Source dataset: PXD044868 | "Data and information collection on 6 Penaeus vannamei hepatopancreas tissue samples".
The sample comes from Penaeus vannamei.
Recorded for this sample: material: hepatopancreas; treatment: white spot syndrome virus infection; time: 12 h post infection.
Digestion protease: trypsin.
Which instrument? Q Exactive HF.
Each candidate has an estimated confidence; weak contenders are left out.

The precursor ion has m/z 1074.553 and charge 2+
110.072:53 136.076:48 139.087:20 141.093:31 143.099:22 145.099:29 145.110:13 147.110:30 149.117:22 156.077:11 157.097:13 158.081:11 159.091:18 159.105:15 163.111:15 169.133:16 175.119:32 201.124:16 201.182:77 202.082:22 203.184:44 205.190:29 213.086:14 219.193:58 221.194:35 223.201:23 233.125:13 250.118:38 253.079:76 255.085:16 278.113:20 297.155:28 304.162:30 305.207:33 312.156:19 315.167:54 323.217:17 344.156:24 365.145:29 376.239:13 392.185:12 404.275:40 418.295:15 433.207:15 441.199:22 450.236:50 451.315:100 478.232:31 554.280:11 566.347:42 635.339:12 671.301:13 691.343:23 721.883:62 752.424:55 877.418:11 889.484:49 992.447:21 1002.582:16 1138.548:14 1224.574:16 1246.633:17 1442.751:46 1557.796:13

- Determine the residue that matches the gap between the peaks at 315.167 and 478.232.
  Spacing 163.065 -> tyrosine (Y), residue mass 163.063.

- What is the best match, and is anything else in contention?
  LSNYLDPVDELHWDK(itraq8)
Est. probability: 99%
Competing matches: none in contention

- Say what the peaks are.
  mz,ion
451.315,y1
566.347,y2
752.424,y3
889.484,y4
1002.582,y5
1246.633,y7
1442.751,y9
721.883,y9++
1557.796,y10
201.124,b2
315.167,b3
478.232,b4
297.155,b3-H2O
450.236,a4
312.156,int DPV
365.145,int SNY
441.199,int PVDE
554.280,int PVDEL
691.343,int PVDELH
110.072,imm(H)
136.076,imm(Y)
159.091,imm(W)

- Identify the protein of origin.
  Hemocyanin (C7M84_018729, A0A3R7PEN2), residues 253 to 267.